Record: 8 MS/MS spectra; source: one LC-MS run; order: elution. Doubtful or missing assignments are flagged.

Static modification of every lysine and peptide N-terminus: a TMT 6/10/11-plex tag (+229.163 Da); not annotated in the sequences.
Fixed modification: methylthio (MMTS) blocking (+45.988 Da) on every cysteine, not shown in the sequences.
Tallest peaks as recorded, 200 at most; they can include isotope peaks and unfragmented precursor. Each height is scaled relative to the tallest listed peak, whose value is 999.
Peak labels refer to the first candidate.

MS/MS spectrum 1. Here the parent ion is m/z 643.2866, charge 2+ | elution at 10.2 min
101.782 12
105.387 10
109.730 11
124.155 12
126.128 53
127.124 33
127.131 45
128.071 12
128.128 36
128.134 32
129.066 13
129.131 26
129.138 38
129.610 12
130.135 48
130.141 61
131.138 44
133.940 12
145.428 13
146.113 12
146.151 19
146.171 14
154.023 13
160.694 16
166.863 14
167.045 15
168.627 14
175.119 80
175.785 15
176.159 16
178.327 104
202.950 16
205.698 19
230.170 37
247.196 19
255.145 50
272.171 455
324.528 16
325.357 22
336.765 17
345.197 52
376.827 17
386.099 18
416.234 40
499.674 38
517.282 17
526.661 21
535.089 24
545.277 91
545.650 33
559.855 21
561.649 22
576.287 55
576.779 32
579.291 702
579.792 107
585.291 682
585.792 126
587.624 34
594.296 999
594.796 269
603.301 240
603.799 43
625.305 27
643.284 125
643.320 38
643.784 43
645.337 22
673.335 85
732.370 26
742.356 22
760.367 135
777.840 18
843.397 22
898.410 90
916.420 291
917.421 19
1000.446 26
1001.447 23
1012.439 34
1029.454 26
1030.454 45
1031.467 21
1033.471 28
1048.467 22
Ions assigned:
reporter	126.128
reporter	127.124
reporter	127.131
reporter	128.128
reporter	128.134
reporter	129.131
reporter	129.138
reporter	130.135
reporter	130.141
reporter	131.138
y1	175.119
whole tag	230.170
y2-NH3	255.145
y2	272.171
b1	345.197
b2	416.234
a3	517.282
b3	545.277
p-H3PO4(2+)	594.296
p-H3PO4(2+) M+1	594.796
p(2+)	643.284
p(2+) M+1	643.784
a4	645.337
b4	673.335
a5	732.370
b5-H2O	742.356
b5	760.367
y8-H3PO4	843.397
b7-H3PO4	916.420
b7-H3PO4 M+1	917.421
Shortlist:
  DAEQSSS(ph)PR | good, 95%
Matched intensity: 52%
Cleavages seen: 7 of 8
Source protein: Nuclear factor 1 C-type (Nfic, P70255)
Residues: 188-196
Organism: Mus musculus

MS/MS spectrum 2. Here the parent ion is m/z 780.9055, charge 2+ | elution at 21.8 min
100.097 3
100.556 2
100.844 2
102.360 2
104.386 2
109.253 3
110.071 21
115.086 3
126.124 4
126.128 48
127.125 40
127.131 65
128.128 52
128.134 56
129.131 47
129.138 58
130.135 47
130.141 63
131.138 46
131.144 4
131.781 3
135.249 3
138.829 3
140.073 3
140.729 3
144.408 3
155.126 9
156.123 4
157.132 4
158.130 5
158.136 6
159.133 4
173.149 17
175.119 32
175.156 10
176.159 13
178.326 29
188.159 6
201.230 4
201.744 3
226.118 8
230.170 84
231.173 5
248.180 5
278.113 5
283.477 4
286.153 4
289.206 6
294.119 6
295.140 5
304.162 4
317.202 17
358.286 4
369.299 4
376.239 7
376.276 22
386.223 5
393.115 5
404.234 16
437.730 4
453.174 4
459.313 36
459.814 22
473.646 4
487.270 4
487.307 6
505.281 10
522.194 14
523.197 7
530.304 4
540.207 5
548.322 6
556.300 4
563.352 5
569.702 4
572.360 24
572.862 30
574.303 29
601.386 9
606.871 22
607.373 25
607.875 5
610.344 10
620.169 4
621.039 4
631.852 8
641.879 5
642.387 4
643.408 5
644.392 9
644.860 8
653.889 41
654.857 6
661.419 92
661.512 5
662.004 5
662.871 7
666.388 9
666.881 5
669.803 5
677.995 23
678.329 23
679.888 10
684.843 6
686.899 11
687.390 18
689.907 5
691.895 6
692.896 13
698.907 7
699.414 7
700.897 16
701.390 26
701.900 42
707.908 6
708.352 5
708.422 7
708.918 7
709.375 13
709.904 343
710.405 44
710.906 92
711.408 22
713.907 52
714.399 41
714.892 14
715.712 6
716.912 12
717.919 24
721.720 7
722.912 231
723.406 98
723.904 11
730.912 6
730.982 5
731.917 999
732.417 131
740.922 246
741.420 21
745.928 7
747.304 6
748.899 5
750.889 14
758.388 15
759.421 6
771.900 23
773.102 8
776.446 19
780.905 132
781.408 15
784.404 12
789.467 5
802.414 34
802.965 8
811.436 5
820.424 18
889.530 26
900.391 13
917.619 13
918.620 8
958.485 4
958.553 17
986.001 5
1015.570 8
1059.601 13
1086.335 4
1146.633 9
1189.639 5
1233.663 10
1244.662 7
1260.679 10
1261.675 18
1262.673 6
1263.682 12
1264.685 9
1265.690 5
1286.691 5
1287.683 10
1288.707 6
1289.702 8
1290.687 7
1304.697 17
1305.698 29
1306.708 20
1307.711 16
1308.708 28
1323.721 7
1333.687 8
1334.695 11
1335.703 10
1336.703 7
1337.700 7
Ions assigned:
reporter	126.124
reporter	126.128
reporter	127.125
reporter	127.131
reporter	128.128
reporter	128.134
reporter	129.131
reporter	129.138
reporter	130.135
reporter	130.141
reporter	131.138
reporter	131.144
y1	175.119
whole tag	230.170
whole tag M+1	231.173
y2-H2O	286.153
a1	289.206
y2	304.162
b1	317.202
a2	376.239
b2-H2O	386.223
b2	404.234
int. KE-CO	459.313
b3-H2O	487.270
int. KE	487.307
b3	505.281
y7-H3PO4(2+)	530.304
b4-H3PO4	574.303
y3-H2O	643.408
y3-NH3	644.392
b8-H3PO4(2+)	644.860
y3	661.419
b8-H2O(2+)	684.843
b5-H3PO4	687.390
p-H3PO4(2+)	731.917
p-H3PO4(2+) M+1	732.417
y4-NH3	759.421
p-H2O(2+)	771.900
y4	776.446
p(2+)	780.905
p(2+) M+1	781.408
b6-H3PO4	802.414
y5	889.530
b6	900.391
y6-H3PO4	958.553
y7-H3PO4	1059.601
y8-H3PO4	1146.633
b8-H3PO4	1288.707
b8-H3PO4 M+1	1289.702
Shortlist:
  SSTS(ph)IDKER | fair, 80%
  SST(ph)SIDKER | speculative, 20%
Source protein: Histone-lysine N-methyltransferase SETD2 (Setd2, E9Q5F9)
Residues: 342-350
Organism: Mus musculus

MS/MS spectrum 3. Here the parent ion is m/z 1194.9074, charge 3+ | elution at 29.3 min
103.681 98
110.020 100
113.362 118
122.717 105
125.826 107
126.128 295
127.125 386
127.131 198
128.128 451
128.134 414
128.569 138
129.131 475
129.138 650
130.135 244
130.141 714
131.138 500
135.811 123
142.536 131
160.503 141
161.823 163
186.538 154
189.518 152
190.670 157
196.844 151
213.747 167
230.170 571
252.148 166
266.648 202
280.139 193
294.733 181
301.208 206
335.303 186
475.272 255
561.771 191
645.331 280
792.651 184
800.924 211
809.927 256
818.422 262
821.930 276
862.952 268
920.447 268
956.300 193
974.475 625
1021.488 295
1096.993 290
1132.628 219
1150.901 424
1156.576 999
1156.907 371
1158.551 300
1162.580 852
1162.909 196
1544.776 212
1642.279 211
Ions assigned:
reporter	126.128
reporter	127.125
reporter	127.131
reporter	128.128
reporter	128.134
reporter	129.131
reporter	129.138
reporter	130.135
reporter	130.141
reporter	131.138
whole tag	230.170
b1	301.208
b3	475.272
y6	645.331
b13-H3PO4(2+)	800.924
b7	818.422
y9	920.447
b9-H3PO4	974.475
y10	1021.488
y11	1158.551
Shortlist:
  ASSASGQSS(ph)PGKDAAPESSALHTTSSPTSQGR | tentative, 55%
  ASSASGQS(ph)SPGKDAAPESSALHTTSSPTSQGR | speculative, 15%
  ASSASGQSSPGKDAAPESS(ph)ALHTTSSPTSQGR | speculative, 10%
  ASSASGQSSPGKDAAPES(ph)SALHTTSSPTSQGR | speculative, 10%
Source protein: FH1/FH2 domain-containing protein 3 (Fhod3, Q76LL6)
Residues: 434-465
Organism: Mus musculus

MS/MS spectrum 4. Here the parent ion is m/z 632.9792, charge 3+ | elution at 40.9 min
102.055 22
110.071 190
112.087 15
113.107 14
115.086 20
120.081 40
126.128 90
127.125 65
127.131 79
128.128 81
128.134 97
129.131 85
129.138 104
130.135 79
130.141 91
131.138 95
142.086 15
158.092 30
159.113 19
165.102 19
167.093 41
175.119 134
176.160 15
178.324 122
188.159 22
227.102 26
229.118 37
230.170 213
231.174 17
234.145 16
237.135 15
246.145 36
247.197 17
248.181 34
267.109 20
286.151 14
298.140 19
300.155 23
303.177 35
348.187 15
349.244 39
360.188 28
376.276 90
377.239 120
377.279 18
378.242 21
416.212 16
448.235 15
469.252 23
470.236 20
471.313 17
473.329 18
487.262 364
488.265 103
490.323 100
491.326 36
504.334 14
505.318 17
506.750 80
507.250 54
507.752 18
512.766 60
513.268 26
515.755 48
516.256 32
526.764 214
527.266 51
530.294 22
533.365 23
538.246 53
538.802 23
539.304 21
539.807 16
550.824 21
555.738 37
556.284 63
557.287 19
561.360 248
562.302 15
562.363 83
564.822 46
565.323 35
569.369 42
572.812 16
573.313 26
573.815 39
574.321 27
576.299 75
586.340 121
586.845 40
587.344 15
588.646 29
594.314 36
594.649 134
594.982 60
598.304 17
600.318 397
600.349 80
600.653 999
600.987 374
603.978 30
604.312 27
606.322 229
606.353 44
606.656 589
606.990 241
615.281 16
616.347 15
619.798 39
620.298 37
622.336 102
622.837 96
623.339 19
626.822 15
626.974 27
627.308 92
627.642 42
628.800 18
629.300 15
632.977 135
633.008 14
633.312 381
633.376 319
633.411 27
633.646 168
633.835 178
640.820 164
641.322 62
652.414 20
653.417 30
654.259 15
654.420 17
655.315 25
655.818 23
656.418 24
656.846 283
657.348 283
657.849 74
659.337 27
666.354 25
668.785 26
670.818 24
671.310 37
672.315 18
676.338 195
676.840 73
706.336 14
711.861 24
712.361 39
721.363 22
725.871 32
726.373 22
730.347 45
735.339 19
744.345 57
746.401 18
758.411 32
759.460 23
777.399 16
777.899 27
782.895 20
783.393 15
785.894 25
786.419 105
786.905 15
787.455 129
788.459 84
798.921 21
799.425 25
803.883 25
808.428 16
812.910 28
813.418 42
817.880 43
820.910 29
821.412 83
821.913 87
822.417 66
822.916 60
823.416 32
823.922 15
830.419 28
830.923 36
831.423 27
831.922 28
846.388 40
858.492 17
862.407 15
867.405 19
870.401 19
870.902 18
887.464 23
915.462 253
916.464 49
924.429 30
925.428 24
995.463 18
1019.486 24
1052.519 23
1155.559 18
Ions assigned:
imm. E	102.055
imm. R-NH3	112.087
imm. F	120.081
reporter	126.128
reporter	127.125
reporter	127.131
reporter	128.128
reporter	128.134
reporter	129.131
reporter	129.138
reporter	130.135
reporter	130.141
reporter	131.138
y1-NH3	158.092
y1	175.119
whole tag	230.170
whole tag M+1	231.174
y3-NH3	286.151
int. APE	298.140
y3	303.177
a1	349.244
b1	377.239
b1 M+1	378.242
y5-H2O	469.252
y5-NH3	470.236
y5	487.262
y5 M+1	488.265
b2	490.323
b2 M+1	491.326
y11-H3PO4(2+)	506.750
y11-H3PO4(2+) M+1	507.250
y11-H3PO4(2+) M+2	507.752
a3	533.365
y11(2+)	555.738
y6-H3PO4	556.284
y6-H3PO4 M+1	557.287
b3	561.360
b3 M+1	562.363
b9(2+)	564.822
b9(2+) M+1	565.323
p-H3PO4(3+)	600.318
y13-H3PO4(2+)	619.798
y13-H3PO4(2+) M+1	620.298
b10(2+)	622.336
b10(2+) M+1	622.837
b10(2+) M+2	623.339
p-H2O(3+)	626.974
p(3+)	632.977
y6	654.259
y14-H3PO4(2+)	655.315
y14-H3PO4(2+) M+1	655.818
b11-H3PO4(2+)	656.846
b11-H3PO4(2+) M+1	657.348
b11-H3PO4(2+) M+2	657.849
y13(2+)	668.785
y7-H3PO4	671.310
y7-H3PO4 M+1	672.315
y15-H3PO4(2+)	711.861
y15-H3PO4(2+) M+1	712.361
a5	759.460
b14-H3PO4(2+)	777.399
b14-H3PO4(2+) M+1	777.899
b5	787.455
b5 M+1	788.459
b15-H3PO4(2+)	812.910
b15-H3PO4(2+) M+1	813.418
b14-NH3(2+)	817.880
b6	858.492
Shortlist:
  FLAPEAGGRDS(ph)PSGAR | firm, 99%
Matched intensity: 38%
Cleavages seen: 10 of 15
Source protein: Centrosomal protein of 85 kDa-like (Cep85l, A0A1W2P884)
Residues: 5-20
Organism: Mus musculus

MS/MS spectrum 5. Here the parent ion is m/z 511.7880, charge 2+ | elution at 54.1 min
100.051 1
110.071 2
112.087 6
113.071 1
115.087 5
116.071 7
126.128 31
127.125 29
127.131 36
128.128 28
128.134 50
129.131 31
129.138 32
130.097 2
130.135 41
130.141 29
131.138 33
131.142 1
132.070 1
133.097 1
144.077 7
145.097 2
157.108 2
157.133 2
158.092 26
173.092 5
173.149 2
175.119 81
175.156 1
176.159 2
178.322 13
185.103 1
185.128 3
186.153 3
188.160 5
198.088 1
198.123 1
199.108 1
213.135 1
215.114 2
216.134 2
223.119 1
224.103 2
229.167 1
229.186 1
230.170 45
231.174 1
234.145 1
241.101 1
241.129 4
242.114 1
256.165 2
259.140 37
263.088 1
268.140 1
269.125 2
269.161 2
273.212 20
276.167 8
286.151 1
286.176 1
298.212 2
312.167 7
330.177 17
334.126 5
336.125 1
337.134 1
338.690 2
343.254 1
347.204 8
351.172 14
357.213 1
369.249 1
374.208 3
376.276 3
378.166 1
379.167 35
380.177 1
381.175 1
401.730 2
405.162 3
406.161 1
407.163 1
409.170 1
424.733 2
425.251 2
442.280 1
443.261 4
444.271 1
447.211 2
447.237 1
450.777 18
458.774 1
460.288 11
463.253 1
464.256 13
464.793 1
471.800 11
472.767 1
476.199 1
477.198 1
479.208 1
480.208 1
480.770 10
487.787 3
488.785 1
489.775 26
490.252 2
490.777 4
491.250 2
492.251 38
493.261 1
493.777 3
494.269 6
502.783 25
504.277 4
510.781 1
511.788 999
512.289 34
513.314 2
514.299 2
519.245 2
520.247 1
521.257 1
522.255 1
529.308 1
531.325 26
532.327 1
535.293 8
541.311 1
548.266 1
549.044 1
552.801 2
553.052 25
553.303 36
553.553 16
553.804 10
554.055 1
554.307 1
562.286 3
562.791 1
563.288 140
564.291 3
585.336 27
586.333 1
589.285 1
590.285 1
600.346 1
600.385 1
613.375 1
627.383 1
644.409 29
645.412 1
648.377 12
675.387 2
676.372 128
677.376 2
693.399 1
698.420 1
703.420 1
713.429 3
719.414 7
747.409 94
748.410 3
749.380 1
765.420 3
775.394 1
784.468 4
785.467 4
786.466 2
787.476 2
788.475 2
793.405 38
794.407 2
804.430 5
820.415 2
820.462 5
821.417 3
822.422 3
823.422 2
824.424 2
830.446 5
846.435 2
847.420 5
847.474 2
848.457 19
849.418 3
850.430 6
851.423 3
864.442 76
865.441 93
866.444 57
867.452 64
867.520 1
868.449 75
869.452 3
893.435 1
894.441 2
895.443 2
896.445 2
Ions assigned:
imm. R-NH3	112.087
reporter	126.128
reporter	127.125
reporter	127.131
reporter	128.128
reporter	128.134
reporter	129.131
reporter	129.138
reporter	130.135
reporter	130.141
reporter	131.138
reporter	131.142
int. AT-CO	145.097
y1-H2O	157.108
int. LA-CO	157.133
y1-NH3	158.092
int. AT	173.092
y1	175.119
int. LA	185.128
whole tag	230.170
whole tag M+1	231.174
int. ALA	256.165
y2-NH3	259.140
y2	276.167
int. LAT	286.176
int. LAL	298.212
y3-NH3	330.177
y3	347.204
a1	351.172
int. ALAT	357.213
int. LALA	369.249
b1	379.167
y4-H2O	442.280
y4-NH3	443.261
y4	460.288
a2	464.256
b2	492.251
p-H2O(2+)	502.783
p(2+)	511.788
p(2+) M+1	512.289
y5-NH3	514.299
y5	531.325
y5 M+1	532.327
a3	535.293
b3	563.288
b3 M+1	564.291
y6-NH3	627.383
y6	644.409
y6 M+1	645.412
a4	648.377
b4	676.372
b4 M+1	677.376
a5	719.414
b5	747.409
b5 M+1	748.410
a6	820.462
b6-H2O	830.446
b6	848.457
Shortlist:
  CLALATR | firm, 99%
Matched intensity: 72%
Cleavages seen: 6 of 6

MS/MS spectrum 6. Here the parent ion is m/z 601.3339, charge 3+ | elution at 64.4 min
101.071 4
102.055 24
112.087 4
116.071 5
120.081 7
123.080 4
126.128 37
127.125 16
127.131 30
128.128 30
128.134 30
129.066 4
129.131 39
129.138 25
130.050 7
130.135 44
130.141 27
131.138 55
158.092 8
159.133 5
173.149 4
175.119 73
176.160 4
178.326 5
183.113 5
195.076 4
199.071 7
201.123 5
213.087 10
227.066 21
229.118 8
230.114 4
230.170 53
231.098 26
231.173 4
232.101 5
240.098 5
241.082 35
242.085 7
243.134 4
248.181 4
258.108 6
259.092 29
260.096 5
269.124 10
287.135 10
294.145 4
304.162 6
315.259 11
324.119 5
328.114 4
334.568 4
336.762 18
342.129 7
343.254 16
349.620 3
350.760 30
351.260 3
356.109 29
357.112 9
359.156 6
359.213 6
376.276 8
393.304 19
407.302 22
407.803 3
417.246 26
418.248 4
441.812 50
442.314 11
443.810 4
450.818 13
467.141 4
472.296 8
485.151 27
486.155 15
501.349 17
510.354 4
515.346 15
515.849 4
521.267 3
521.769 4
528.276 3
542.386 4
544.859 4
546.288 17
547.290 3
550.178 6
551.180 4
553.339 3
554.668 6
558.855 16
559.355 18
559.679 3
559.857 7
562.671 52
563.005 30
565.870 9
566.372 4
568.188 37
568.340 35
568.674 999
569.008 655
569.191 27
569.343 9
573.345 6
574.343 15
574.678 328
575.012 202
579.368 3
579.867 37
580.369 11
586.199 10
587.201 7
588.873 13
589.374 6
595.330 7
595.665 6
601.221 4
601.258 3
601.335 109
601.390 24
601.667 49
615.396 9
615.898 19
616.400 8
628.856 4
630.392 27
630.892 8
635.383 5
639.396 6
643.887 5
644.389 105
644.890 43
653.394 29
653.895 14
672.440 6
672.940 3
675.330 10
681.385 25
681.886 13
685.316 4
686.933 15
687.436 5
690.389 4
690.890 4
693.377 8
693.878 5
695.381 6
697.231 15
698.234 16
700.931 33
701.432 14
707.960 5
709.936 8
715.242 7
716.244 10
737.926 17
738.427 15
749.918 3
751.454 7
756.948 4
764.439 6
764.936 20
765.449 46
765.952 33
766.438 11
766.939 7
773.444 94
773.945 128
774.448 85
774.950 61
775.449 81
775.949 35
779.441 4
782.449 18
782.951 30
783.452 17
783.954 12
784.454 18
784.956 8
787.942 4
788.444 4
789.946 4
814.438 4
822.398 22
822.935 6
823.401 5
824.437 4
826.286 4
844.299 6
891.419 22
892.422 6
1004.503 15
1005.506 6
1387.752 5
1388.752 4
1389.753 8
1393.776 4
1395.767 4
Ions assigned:
imm. E	102.055
imm. R-NH3	112.087
imm. F	120.081
reporter	126.128
reporter	127.125
reporter	127.131
reporter	128.128
reporter	128.134
reporter	129.131
reporter	129.138
reporter	130.135
reporter	130.141
reporter	131.138
y1-NH3	158.092
y1	175.119
whole tag	230.170
int. EE-CO	231.098
whole tag M+1	231.173
int. EE-CO M+1	232.101
int. EE-H2O	241.082
int. EE-H2O M+1	242.085
int. EI	243.134
int. EE	259.092
int. EE M+1	260.096
y2-NH3	287.135
y2	304.162
a1	315.259
b1	343.254
b2(2+)	350.760
b2(2+) M+1	351.260
b3(2+)	407.302
b3(2+) M+1	407.803
y3	417.246
y3 M+1	418.248
b4-H3PO4(2+)	441.812
b4-H3PO4(2+) M+1	442.314
b5-H3PO4(2+)	515.346
b5-H3PO4(2+) M+1	515.849
y4-H2O	528.276
y4	546.288
y4 M+1	547.290
p-H3PO4(3+)	568.674
p-H3PO4(3+) M+1	569.008
p-H3PO4(3+) M+2	569.343
b6-H3PO4(2+)	579.867
b6-H3PO4(2+) M+1	580.369
p-H2O(3+)	595.330
p-H2O(3+) M+1	595.665
p(3+)	601.335
p(3+) M+1	601.667
b6(2+)	628.856
b7-H3PO4(2+)	644.389
b7-H3PO4(2+) M+1	644.890
y5	675.330
y9-H3PO4(2+)	681.385
y9-H3PO4(2+) M+1	681.886
b7(2+)	693.377
b7(2+) M+1	693.878
b8-H3PO4(2+)	700.931
b8-H3PO4(2+) M+1	701.432
b8(2+)	749.918
b9-H3PO4(2+)	765.449
b9-H3PO4(2+) M+1	765.952
b9(2+)	814.438
y6	822.398
y6 M+1	823.401
y7-H3PO4	891.419
y7-H3PO4 M+1	892.422
y8-H3PO4	1004.503
y8-H3PO4 M+1	1005.506
Shortlist:
  LKLS(ph)FEEIER | firm, 99%
Matched intensity: 59%
Cleavages seen: 9 of 9
Source protein: Nexilin (Nexn, Q7TPW1)
Residues: 241-250
Organism: Mus musculus

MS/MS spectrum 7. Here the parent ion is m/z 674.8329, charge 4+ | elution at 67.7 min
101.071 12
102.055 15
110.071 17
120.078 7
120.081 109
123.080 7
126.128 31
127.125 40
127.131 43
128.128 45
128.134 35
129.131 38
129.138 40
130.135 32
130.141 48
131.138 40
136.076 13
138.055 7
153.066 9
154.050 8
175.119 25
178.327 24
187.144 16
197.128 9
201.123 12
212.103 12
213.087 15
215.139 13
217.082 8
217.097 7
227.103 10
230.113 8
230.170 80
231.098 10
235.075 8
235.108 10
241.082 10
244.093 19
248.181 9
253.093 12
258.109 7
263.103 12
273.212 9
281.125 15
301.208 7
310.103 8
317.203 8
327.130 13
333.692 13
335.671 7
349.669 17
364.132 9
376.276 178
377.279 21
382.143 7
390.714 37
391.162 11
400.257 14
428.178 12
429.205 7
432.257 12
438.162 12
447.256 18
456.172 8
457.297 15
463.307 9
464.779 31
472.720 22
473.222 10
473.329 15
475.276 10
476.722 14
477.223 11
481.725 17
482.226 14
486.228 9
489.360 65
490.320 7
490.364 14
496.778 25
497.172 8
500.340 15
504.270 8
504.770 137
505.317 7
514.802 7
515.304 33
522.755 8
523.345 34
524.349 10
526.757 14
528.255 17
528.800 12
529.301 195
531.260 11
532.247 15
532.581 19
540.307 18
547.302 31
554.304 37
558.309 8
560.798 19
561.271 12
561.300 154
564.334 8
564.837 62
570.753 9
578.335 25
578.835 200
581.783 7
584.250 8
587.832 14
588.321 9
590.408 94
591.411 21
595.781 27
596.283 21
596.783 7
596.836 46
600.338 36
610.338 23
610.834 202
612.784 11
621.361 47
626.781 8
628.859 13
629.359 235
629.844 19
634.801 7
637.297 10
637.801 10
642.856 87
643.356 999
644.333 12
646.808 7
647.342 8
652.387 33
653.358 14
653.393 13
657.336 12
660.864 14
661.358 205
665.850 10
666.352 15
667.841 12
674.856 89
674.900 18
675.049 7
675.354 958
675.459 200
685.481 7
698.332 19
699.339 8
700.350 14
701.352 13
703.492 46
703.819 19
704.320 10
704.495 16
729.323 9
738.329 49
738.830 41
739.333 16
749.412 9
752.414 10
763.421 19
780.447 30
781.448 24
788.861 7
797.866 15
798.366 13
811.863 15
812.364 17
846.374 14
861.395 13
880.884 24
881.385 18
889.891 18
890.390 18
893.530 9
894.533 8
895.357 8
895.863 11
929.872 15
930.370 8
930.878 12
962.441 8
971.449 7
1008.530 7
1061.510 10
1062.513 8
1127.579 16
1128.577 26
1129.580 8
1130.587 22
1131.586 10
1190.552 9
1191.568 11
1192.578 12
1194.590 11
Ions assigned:
imm. E	102.055
imm. H	110.071
imm. F	120.081
reporter	126.128
reporter	127.125
reporter	127.131
reporter	128.128
reporter	128.134
reporter	129.131
reporter	129.138
reporter	130.135
reporter	130.141
reporter	131.138
imm. Y	136.076
whole tag	230.170
b4(2+)	349.669
y1	376.276
y1 M+1	377.279
b6-H2O(2+)	472.720
b6-H2O(2+) M+1	473.222
b6(2+)	481.725
b6(2+) M+1	482.226
y2	489.360
y2 M+1	490.364
b7(2+)	531.260
b3	561.271
y3	590.408
y3 M+1	591.411
b8(2+)	595.781
b8(2+) M+1	596.283
b8(2+) M+2	596.783
b9-H2O(2+)	637.297
b9-H2O(2+) M+1	637.801
y4-H2O	685.481
b4	698.332
b4 M+1	699.339
y4	703.492
y4 M+1	704.495
b11-H3PO4(2+)	738.329
b11-H3PO4(2+) M+1	738.830
b11-H3PO4(2+) M+2	739.333
b12-H3PO4(2+)	811.863
b12-H3PO4(2+) M+1	812.364
b5	861.395
b13-H2O(2+)	895.357
b13-H2O(2+) M+1	895.863
b6	962.441
b7	1061.510
b7 M+1	1062.513
b8	1190.552
Shortlist:
  TDDHYTVETDS(ph)FSSVLTIK | fair, 65%
  TDDHYTVET(ph)DSFSSVLTIK | speculative, 25%
Source protein: Titin (Ttn, A2ASS6)
Residues: 19342-19360
Organism: Mus musculus

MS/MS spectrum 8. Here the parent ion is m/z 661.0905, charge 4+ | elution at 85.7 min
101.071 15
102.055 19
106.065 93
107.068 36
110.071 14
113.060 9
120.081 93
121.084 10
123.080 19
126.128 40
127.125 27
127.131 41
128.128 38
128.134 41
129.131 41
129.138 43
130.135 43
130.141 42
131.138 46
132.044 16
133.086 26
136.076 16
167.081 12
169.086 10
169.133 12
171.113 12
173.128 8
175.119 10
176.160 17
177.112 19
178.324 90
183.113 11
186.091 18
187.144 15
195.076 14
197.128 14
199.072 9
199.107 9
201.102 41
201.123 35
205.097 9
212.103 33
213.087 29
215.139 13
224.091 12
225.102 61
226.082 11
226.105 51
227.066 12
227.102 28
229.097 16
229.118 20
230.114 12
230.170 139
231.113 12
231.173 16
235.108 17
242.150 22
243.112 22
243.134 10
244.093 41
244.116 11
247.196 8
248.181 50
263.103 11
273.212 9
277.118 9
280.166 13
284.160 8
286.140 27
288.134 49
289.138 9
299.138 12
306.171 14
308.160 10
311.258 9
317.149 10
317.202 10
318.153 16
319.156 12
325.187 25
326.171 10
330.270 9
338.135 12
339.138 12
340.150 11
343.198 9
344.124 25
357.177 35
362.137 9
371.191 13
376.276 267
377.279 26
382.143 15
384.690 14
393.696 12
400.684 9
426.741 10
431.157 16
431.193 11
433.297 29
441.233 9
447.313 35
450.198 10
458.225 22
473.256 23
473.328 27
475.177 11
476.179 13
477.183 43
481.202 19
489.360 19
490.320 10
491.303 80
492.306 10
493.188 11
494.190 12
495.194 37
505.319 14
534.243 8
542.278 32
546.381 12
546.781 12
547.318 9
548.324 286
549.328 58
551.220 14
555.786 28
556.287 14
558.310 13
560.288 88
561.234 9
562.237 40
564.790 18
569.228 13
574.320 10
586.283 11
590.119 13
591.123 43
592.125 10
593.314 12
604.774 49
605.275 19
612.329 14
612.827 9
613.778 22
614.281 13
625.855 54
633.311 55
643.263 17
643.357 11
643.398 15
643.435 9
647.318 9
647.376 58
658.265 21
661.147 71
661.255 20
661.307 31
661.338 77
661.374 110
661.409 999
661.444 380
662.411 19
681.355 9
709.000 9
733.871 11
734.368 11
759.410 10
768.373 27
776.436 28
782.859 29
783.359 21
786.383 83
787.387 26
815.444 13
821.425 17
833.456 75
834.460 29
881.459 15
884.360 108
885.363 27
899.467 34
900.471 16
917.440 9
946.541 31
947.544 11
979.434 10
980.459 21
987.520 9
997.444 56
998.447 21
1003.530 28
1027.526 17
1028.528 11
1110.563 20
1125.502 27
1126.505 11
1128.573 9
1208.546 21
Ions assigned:
imm. Q	101.071
imm. E	102.055
reporter	126.128
reporter	127.125
reporter	127.131
reporter	128.128
reporter	128.134
reporter	129.131
reporter	129.138
reporter	130.135
reporter	130.141
reporter	131.138
whole tag	230.170
whole tag M+1	231.173
int. LGD	286.140
b1	317.202
int. LQT-H2O	325.187
int. LQT	343.198
int. LQD	357.177
int. ELQ	371.191
y1	376.276
y1 M+1	377.279
int. TLQD	458.225
b3-H2O	473.256
y2	491.303
y2 M+1	492.306
y3	548.324
y3 M+1	549.328
b4-H3PO4	560.288
y4-H2O	643.398
b4	658.265
y5-NH3	759.410
y5	776.436
b6-H3PO4	786.383
b6-H3PO4 M+1	787.387
y6-H2O	815.444
y6	833.456
y6 M+1	834.460
b6	884.360
b6 M+1	885.363
b7-H3PO4	899.467
b7-H3PO4 M+1	900.471
y7	946.541
y7 M+1	947.544
b7-H2O	979.434
b7	997.444
b7 M+1	998.447
b8-H3PO4	1027.526
b8-H3PO4 M+1	1028.528
y18-H2O(2+)	1110.563
b8	1125.502
b8 M+1	1126.505
b9-H3PO4	1128.573
b9-H2O	1208.546
Shortlist:
  SSSS(ph)PELQTLQDILGDLGDK | tentative, 40%
  SSS(ph)SPELQTLQDILGDLGDK | speculative, 25%
  SS(ph)SSPELQTLQDILGDLGDK | speculative, 20%
  S(ph)SSSPELQTLQDILGDLGDK | speculative, 5%
Source protein: Tuberin (Tsc2, Q61037)
Residues: 1386-1405
Organism: Mus musculus

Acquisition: Taxonomy: Mus musculus. Sample conditions: strain: C57BL/6J; material: quadriceps muscle; extract: TiO2 phosphopeptide enrichment (acetyl-lysine flow-through); sex: male; mixed groups: young, aged, aged + Corylin, pooled reference. Protease: trypsin. Which instrument? Orbitrap Fusion Lumos.